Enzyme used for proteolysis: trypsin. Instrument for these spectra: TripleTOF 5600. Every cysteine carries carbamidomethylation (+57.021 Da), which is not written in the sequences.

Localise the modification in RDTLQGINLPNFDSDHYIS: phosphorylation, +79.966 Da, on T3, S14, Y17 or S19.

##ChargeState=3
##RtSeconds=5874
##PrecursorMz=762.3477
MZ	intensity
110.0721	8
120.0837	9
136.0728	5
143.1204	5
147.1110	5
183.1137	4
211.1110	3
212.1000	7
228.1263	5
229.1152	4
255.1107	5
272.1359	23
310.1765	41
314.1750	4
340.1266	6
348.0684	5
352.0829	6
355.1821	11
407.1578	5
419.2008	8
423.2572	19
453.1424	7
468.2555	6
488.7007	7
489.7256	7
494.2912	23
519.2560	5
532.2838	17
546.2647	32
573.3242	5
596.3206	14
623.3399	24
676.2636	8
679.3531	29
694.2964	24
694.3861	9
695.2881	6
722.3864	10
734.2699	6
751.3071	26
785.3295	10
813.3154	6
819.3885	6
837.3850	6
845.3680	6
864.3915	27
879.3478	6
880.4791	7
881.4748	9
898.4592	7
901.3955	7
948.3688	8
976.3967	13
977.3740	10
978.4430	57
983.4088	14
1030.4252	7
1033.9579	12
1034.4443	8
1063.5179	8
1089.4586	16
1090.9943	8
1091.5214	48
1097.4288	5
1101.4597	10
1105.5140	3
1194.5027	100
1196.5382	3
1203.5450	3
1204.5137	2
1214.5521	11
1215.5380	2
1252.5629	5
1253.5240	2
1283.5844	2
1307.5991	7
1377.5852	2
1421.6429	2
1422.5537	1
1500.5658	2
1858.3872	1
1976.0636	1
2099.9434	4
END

Assigned site T3: RDT(+79.97)LQGINLPNFDSDHYIS. T3 accounts for b8+ at 978.4430, b9+ at 1091.5214 and y10+ at 1194.5027, which S14 cannot do. The fragment evidence, b8+ at 978.4430, b9+ at 1091.5214 and y10+ at 1194.5027, agrees with T3 but not with Y17. There is a fit between b8+ at 978.4430, b9+ at 1091.5214 and y10+ at 1194.5027 and T3, and none between b8+ at 978.4430, b9+ at 1091.5214 and y10+ at 1194.5027 and S19.

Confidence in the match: 99%
Ion assignments: 110.0721 (H immonium), 120.0837 (F immonium), 136.0728 (Y immonium), 255.1107 (b2-NH3+), 272.1359 (b2+), 340.1266 (int(SDH)), 453.1424 (b3+), 468.2555 (b4-H3PO4+), 489.7256 (b8++), 519.2560 (y4+), 546.2647 (b9++), 596.3206 (b5-H3PO4+), 694.2964 (b5+), 751.3071 (b6+), 864.3915 (b7+), 880.4791 (b8-H3PO4+), 978.4430 (b8+), 983.4088 (y8+), 1033.9579 (b17++), 1091.5214 (b9+), 1194.5027 (y10+), 1307.5991 (y11+), 1421.6429 (y12+)